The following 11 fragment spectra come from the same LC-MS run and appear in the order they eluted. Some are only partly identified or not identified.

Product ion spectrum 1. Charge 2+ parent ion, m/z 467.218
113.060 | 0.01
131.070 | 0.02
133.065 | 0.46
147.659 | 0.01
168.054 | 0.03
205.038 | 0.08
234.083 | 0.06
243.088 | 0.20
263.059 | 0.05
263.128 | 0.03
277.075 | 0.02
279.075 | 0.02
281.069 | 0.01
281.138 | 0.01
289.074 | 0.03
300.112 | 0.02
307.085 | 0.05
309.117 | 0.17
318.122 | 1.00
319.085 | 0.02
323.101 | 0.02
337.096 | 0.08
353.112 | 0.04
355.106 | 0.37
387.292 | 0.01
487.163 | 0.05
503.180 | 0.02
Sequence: AEEAAESAR 60%; alternatively other 40%
Peak identities: no assignments

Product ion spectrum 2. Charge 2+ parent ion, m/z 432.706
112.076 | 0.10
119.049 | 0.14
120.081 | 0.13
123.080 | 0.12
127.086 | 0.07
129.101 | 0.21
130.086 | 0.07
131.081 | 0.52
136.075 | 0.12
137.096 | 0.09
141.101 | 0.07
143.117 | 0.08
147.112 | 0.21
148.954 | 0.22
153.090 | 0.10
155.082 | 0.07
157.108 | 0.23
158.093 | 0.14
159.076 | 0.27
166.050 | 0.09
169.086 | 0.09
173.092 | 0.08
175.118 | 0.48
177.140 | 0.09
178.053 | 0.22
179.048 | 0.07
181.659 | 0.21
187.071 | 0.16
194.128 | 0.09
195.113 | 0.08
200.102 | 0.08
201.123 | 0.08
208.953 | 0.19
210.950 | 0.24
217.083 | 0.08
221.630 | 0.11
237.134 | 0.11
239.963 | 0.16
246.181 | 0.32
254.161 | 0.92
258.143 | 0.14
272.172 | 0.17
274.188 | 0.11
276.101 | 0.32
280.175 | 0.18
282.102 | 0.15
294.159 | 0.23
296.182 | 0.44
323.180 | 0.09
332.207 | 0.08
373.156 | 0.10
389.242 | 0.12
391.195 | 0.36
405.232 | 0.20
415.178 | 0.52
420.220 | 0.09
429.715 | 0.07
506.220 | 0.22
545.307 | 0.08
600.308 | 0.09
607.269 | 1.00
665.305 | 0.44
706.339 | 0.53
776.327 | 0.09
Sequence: SAVTDSER 99%
Explained intensity: 31%
Bonds covered: 5 of 7
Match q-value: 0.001
Peak identities:
ion	m/z
a2	131.081
y1-18	157.108
y1-17	158.093
b2	159.076
y1	175.118
b3	258.143
y3	391.195
y4	506.220
y5	607.269
y6	706.339

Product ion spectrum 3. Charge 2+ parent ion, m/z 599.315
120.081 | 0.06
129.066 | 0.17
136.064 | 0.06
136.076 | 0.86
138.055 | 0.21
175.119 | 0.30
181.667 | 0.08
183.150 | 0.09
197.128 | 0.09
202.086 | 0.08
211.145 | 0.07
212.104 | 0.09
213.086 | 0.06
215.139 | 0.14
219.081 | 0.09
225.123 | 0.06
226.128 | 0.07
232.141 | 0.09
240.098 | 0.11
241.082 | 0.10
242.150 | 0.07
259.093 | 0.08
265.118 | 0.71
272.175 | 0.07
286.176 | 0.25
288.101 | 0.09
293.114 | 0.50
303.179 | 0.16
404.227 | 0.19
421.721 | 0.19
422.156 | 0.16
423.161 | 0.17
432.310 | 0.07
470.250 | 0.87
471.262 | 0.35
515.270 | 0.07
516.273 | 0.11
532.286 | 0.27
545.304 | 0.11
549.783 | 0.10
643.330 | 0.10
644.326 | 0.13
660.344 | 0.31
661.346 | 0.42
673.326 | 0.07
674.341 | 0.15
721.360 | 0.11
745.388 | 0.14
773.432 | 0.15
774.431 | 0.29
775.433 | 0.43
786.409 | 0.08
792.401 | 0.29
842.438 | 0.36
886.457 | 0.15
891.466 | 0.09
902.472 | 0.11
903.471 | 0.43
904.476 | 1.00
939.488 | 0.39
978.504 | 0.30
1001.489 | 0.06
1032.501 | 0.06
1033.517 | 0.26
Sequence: VPSQISDPAQR 90%
Explained intensity: 9%
Bonds covered: 7 of 10
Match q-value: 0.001
Peak identities:
ion	m/z
y1	175.119
b2	197.128
y2	303.179
y4	471.262
y10^2	549.783
y6	673.326
y7	786.409
y9	1001.489
Likely co-fragmented peptide: YEELQQTAGR (2+, m/z 597.79): y2 232.141, b2 293.114, y4 404.227, b3 422.156, y5 532.286, y6 660.344, y8 902.472

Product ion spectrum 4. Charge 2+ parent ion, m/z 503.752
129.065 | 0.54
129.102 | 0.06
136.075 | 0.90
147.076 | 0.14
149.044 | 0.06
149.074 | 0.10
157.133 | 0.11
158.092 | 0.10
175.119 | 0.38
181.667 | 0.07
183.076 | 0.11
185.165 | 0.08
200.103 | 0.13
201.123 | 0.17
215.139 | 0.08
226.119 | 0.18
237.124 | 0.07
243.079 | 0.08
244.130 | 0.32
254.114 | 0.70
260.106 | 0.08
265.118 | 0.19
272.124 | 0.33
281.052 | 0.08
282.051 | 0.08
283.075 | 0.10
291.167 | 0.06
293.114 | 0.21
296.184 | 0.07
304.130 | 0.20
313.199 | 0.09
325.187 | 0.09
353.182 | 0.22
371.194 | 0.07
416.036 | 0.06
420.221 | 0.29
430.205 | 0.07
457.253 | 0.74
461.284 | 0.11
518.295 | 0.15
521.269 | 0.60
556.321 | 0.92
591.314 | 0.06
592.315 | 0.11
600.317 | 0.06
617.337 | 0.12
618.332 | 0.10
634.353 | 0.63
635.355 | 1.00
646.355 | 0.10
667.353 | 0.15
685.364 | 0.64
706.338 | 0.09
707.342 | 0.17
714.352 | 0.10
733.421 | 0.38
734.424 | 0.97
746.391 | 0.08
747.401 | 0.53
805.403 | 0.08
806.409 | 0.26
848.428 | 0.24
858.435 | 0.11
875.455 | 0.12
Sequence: GTYEVGRPQ 99%
Explained intensity: 33%
Bonds covered: 6 of 8
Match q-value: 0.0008
Peak identities:
ion	m/z
y1-18	129.065
imm(Y)	136.075
y1	147.076
y2-18	226.119
y2	244.130
b3-18	304.130
internal VGR	313.199
y4	457.253
y5	556.321
y6-18	667.353
y6	685.364
y7	848.428

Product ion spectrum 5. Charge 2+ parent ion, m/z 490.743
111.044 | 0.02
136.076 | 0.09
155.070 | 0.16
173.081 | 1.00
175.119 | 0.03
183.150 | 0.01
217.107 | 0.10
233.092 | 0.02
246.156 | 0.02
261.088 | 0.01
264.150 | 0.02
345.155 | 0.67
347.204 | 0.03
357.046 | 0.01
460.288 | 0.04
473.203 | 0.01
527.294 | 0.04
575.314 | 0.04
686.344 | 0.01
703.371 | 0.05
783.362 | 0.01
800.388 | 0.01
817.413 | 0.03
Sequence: YNQDLTAR 90%
Explained intensity: 15%
Bonds covered: 7 of 7
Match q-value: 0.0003
Peak identities:
ion	m/z
imm(Y)	136.076
y1	175.119
y2	246.156
b2-17	261.088
y3	347.204
y4	460.288
y5	575.314
y6-17	686.344
y6	703.371
y7-17	800.388
y7	817.413

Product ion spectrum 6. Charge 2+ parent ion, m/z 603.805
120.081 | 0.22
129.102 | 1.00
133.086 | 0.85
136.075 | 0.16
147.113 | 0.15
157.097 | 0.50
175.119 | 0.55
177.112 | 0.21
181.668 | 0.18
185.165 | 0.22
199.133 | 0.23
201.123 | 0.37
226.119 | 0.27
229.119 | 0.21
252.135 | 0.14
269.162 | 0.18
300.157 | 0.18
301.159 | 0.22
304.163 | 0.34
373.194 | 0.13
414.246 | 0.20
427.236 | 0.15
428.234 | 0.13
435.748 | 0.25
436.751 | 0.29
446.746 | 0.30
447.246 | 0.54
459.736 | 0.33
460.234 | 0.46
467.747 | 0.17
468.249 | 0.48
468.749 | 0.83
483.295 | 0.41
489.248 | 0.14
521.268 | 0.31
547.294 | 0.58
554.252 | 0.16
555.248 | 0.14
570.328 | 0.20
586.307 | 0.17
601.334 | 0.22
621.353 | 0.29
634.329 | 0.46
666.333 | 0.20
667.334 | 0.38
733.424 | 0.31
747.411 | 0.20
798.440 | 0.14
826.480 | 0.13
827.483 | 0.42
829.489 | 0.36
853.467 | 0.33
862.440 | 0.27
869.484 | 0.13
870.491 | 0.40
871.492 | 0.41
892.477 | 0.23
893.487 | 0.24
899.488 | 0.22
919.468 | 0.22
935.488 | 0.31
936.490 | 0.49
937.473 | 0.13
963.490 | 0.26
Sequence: GSVTDLSPGM[+15.9949]VK 90%
Explained intensity: 22%
Bonds covered: 6 of 11
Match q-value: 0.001
Peak identities:
ion	m/z
y1-18	129.102
y1	147.113
b3-18	226.119
y5-64	483.295
y5	547.294
y6-64	570.328
y6	634.329
y7	747.411
y8-64	798.440
y8	862.440
y9-64	899.488
y9	963.490

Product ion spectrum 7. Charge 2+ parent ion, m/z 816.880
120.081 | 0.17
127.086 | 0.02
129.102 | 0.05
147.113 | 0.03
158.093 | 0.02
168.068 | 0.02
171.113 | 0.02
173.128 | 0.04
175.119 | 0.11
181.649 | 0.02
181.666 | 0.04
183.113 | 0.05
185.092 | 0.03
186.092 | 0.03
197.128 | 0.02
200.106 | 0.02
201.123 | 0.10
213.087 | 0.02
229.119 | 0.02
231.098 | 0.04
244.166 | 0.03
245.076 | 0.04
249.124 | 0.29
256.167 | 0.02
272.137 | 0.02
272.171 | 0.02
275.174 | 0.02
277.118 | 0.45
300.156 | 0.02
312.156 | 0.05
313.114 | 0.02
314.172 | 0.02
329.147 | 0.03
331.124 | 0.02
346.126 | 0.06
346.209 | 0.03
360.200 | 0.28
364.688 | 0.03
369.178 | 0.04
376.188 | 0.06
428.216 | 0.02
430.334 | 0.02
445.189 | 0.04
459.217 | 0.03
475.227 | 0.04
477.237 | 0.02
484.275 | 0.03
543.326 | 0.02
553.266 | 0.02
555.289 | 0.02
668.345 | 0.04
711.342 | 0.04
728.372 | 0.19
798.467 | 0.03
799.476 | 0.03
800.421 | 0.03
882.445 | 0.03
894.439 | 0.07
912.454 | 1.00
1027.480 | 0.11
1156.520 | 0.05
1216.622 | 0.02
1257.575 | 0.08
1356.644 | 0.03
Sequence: FEVTEDPSPGVDGQR 99%
Explained intensity: 80%
Bonds covered: 9 of 14
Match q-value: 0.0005
Peak identities:
ion	m/z
imm(F)	120.081
y1-17	158.093
internal VT-28	173.128
y1	175.119
internal VT-18	183.113
internal PS	185.092
internal VT	201.123
internal DP	213.087
internal EV	229.119
internal TE	231.098
internal ED	245.076
a2	249.124
b2	277.118
internal GVDG	329.147
internal TED	346.126
y3	360.200
y7^2	364.688
internal PGVD	369.178
b3	376.188
y4	475.227
b4	477.237
internal PSPGVD	553.266
y7-17	711.342
y7	728.372
y9-18	894.439
y9	912.454
y10	1027.480
y11	1156.520
y12	1257.575
y13	1356.644

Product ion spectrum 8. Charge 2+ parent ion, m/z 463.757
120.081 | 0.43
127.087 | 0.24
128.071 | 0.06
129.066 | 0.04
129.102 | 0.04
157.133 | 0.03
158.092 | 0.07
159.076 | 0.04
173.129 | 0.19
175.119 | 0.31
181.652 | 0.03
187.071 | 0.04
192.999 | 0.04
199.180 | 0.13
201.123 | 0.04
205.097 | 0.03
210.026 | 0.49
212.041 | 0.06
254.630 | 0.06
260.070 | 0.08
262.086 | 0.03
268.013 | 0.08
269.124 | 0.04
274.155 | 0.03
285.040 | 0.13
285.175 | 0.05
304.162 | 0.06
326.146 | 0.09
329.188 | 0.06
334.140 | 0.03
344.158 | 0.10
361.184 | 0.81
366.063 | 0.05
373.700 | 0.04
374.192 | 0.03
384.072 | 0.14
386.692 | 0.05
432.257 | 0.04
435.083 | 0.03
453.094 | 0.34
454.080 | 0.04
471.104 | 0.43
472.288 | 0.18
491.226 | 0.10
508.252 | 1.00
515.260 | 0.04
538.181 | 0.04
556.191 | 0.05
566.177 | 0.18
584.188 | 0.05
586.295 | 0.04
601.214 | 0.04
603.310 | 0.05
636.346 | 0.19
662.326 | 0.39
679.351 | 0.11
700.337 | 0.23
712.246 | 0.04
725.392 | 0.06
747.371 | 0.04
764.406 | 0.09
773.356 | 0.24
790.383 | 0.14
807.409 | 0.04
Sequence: LINAGEGPR 90%
Explained intensity: 10%
Bonds covered: 4 of 8
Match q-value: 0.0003
Peak identities:
ion	m/z
y1-17	158.092
y1	175.119
a2	199.180
y5	515.260
y6	586.295
y7	700.337

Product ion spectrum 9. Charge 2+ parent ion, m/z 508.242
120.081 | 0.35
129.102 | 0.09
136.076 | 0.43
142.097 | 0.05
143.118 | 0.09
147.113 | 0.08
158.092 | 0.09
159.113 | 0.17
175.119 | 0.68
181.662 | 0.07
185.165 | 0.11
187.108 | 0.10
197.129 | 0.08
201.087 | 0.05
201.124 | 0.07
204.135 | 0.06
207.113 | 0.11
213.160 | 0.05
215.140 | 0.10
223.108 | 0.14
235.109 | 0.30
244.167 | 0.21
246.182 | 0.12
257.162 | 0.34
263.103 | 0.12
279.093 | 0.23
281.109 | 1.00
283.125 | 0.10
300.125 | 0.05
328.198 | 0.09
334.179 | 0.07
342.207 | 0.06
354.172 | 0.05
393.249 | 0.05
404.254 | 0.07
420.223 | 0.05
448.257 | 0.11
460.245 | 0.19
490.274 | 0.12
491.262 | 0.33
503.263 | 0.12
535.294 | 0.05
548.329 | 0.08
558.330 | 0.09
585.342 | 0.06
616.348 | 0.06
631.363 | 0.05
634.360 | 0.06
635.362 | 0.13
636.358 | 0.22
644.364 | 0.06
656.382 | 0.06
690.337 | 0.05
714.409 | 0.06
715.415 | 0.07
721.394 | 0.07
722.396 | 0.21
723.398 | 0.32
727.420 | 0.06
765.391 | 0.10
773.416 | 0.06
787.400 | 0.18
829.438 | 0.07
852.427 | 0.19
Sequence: YSETMSLGK 90%
Explained intensity: 15%
Bonds covered: 6 of 8
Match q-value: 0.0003
Peak identities:
ion	m/z
y1-18	129.102
imm(Y)	136.076
y1	147.113
y2-17	187.108
y2	204.135
a2	223.108
y4	404.254
y5	535.294
y7	765.391
y8	852.427

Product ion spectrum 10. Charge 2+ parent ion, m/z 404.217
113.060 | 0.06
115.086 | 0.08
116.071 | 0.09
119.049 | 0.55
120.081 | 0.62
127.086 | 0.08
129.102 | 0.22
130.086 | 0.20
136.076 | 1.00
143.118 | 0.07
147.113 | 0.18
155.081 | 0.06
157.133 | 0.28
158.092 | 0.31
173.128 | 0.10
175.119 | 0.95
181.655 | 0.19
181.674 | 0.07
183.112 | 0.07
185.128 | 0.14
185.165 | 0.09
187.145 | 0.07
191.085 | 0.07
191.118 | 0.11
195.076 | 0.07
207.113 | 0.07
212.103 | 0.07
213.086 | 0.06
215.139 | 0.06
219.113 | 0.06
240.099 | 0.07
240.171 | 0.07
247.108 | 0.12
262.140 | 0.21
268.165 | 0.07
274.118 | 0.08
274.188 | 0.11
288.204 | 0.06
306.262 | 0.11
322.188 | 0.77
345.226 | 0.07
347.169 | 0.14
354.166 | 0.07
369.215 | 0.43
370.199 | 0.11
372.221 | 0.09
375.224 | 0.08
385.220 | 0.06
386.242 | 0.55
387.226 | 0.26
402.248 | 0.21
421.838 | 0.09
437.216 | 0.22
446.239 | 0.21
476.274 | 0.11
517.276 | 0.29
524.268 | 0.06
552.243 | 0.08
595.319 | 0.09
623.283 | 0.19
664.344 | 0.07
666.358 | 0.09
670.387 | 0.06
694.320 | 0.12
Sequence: M[+15.9949]ALTLDK 90%
Explained intensity: 22%
Bonds covered: 4 of 6
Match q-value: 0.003
Peak identities:
ion	m/z
y1-18	129.102
y1-17	130.086
y1	147.113
b2-64	155.081
a2	191.085
y2	262.140
b3-64	268.165
y6-17^2	322.188
b4-64	369.215
prec-64^2	372.221
y3	375.224
y4	476.274
Likely co-fragmented peptide: LAADDFR (2+, m/z 404.20): y1 175.119, b2 185.128, y3 437.216, y4 552.243, y5 623.283, y6 694.320

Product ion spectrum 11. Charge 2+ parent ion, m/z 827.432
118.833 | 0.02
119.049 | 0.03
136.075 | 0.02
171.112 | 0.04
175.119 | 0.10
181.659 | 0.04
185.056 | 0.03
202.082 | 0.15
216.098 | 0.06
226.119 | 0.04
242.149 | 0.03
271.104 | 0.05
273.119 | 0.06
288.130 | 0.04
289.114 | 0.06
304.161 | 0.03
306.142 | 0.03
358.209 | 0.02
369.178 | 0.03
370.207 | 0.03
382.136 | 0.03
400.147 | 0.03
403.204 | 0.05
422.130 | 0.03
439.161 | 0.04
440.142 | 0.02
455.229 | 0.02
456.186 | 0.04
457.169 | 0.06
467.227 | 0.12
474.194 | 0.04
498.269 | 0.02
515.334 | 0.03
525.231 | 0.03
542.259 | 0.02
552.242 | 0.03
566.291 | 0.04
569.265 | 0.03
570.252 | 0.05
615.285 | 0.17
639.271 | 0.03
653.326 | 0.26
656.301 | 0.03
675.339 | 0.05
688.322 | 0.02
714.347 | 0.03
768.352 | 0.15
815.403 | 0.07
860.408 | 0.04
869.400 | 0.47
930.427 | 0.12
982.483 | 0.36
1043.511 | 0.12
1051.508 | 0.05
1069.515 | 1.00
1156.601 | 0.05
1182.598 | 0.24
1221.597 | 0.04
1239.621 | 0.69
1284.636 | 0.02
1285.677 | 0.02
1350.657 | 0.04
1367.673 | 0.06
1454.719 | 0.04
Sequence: VAAQQLLDTVPDNGGR 90%
Explained intensity: 14%
Bonds covered: 11 of 15
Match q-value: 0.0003
Peak identities:
ion	m/z
b2	171.112
y1	175.119
b3	242.149
b4	370.207
y4	403.204
b5	498.269
y6	615.285
y7	714.347
y8	815.403
y9	930.427
y10	1043.511
y11	1156.601
Likely co-fragmented peptide: SNSQGLSLTDSVYER (2+, m/z 828.40): b2 202.082, b3 289.114, y2 304.161, y3 467.227, b5 474.194, y4 566.291, y5 653.326, y6 768.352, y7 869.400, y8 982.483, y9 1069.515, y10 1182.598, y11 1239.621, y12 1367.673, y13 1454.719

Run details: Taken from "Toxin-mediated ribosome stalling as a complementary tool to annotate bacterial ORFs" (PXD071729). This sample is of Mycobacterium tuberculosis H37Rv origin. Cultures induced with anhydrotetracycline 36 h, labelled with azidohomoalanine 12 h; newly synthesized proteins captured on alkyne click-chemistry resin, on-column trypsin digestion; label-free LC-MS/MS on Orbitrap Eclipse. The digesting enzyme was trypsin. Instrument | Orbitrap Eclipse.